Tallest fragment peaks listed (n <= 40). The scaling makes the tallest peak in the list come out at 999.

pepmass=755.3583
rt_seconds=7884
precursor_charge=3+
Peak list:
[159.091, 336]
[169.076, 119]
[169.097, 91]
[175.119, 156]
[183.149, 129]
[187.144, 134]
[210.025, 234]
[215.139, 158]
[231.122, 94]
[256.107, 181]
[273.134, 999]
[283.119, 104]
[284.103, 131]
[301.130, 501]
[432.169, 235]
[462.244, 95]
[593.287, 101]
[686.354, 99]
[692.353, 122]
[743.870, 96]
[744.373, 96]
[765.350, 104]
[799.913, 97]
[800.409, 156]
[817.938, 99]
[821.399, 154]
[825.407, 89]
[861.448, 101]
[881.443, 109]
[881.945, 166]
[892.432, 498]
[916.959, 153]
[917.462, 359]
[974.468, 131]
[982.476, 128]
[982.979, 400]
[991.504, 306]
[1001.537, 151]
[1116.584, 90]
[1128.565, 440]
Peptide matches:
#1 NWMAYLDNKHVAEVMWTR	0.90
Calculated mass: 2263.0667 Da | Error: -6.0 ppm | Share of listed intensity explained: 64% | Bond coverage: 12 of 17 | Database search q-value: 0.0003 | Neutral mass: 2263.053 Da | Residues the ladder does not order: N1-W2, L6-K9, W16-T17
What each peak is: 159.091 imm. W, 175.119 y1, 273.134 a2, 283.119 b2-18, 284.103 b2-17, 301.130 b2, 432.169 b3, 462.244 y3, 593.287 y4, 692.353 y5, 799.913 y13^2, 800.409 y13^2 13C, 821.399 y6, 881.443 y14^2, 881.945 y14^2 13C, 892.432 y7, 916.959 y15^2, 974.468 y8-17, 982.476 y16^2, 991.504 y8, 1128.565 y9

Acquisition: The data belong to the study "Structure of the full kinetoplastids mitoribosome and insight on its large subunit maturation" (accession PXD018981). The study's record names Leishmania tarentolae and Trypanosoma cruzi cruzi. Protease for the digest: trypsin. MS used: Q Exactive.